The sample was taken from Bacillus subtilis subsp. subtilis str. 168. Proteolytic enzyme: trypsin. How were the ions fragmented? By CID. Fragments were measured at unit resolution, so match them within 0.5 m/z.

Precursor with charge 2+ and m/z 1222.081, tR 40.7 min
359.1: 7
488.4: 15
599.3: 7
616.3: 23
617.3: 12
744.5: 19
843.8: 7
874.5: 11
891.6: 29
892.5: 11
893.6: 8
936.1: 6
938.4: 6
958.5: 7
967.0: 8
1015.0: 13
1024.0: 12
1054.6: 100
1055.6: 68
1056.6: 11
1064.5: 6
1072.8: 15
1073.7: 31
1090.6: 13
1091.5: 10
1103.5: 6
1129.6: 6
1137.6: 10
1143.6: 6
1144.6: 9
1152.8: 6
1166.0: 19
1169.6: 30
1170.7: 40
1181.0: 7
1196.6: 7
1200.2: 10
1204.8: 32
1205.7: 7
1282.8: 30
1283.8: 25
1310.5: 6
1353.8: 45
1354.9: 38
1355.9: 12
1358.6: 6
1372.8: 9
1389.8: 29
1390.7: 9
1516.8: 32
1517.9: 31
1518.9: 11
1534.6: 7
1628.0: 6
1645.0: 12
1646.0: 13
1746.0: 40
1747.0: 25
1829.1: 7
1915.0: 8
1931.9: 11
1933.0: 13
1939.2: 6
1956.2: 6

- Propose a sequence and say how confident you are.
  LGQVNGETQYALDYFKQESPR [good]

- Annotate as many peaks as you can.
  y4 = 488.4, y5-NH3 = 599.3, y5 = 616.3, y5 iso1 = 617.3, y6 = 744.5, y7-NH3 = 874.5, y7 = 891.6, y7 iso1 = 892.5, y15++ = 938.4, y16++ = 967.0, y17++ = 1024.0, y8 = 1054.6, y8 iso1 = 1055.6, b10 = 1090.6, b10 iso1 = 1091.5, b11-H2O = 1143.6, b11-NH3 = 1144.6, y20++ = 1166.0, y9 = 1169.6, y10 = 1282.8, y10 iso1 = 1283.8, y11 = 1353.8, y11 iso1 = 1354.9, b13 = 1389.8, b13 iso1 = 1390.7, y12 = 1516.8, y12 iso1 = 1517.9, y13-NH3 = 1628.0, y13 = 1645.0, y13 iso1 = 1646.0, y14 = 1746.0, y14 iso1 = 1747.0, y16-NH3 = 1915.0, y16 = 1931.9, y16 iso1 = 1933.0, b17 = 1956.2

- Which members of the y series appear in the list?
  y4, y5, y6, y7, y8, y9, y10, y11, y12, y13, y14, y15, y16, y17 and y20.

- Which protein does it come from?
  Manganese-dependent inorganic pyrophosphatase (ppaC, P37487), residues 39 to 59.

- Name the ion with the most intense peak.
  The peak at m/z 1054.6 comes from y8, that is, the last 8 residues (YFKQESPR), charge 1+.

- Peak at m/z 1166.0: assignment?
  m/z: 1166.0 | Ion: y20++ | Description: the last 20 residues (GQVNGETQYALDYFKQESPR), charge 2+